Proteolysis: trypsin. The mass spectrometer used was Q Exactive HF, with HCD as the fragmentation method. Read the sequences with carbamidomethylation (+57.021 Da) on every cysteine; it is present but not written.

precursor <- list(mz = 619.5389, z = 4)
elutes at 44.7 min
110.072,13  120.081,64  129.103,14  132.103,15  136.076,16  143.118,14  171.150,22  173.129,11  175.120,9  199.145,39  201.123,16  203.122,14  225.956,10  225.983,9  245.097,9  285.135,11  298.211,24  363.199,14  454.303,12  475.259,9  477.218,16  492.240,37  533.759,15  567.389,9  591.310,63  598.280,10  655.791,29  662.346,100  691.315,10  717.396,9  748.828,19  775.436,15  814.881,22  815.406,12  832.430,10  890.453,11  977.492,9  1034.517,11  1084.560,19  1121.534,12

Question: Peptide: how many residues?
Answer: A total of 21 residues.

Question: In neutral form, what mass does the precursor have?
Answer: 2474.126 Da; that is (m/z − 1.00728) times 4.

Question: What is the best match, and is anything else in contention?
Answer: FHEFHSPALEDADFDNKPM(ox)VL
Probability correct: 95%

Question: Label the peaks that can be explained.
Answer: y1 at 132.10; y4 at 475.26; y6 at 717.40; y7 at 832.43; b2 at 285.14; b8^2 at 477.22; b9^2 at 533.76; b10^2 at 598.28; b11^2 at 655.79; b12^2 at 691.32; b13^2 at 748.83; y7-NH3 at 815.41; imm H at 110.07; imm F at 120.08

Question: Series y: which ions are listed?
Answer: y1, y4, y6 and y7.